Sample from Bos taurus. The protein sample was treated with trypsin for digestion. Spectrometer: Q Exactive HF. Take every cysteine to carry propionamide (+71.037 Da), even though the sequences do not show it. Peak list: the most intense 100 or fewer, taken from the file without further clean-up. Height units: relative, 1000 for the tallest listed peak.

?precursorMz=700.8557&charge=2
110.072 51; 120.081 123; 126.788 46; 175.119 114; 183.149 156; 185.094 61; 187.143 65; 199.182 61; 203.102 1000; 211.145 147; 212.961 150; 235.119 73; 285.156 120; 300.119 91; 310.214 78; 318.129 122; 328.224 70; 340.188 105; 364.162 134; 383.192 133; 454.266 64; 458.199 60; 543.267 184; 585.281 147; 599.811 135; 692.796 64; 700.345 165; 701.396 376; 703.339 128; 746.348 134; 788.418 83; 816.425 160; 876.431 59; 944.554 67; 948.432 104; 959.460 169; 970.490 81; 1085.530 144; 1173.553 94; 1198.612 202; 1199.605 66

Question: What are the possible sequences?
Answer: IPLQ[+0.9840]PHEPGLDPS (98%)

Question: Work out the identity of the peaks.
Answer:
203.102	y2
318.129	y3
585.281	y6
948.432	y9
211.145	b2
816.425	b7
970.490	b9
1198.612	b11
599.811	b11^2
185.094	y2-18
300.119	y3-18
1173.553	y11-17
183.149	a2
235.119	internal PH
340.188	internal PLQ[+0.9840]
364.162	internal Q[+0.9840]PH
383.192	internal PGLD
703.339	internal PLQ[+0.9840]PHE
110.072	immonium H
1199.605	b11 M+1

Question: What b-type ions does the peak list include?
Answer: b2, b7, b9 and b11.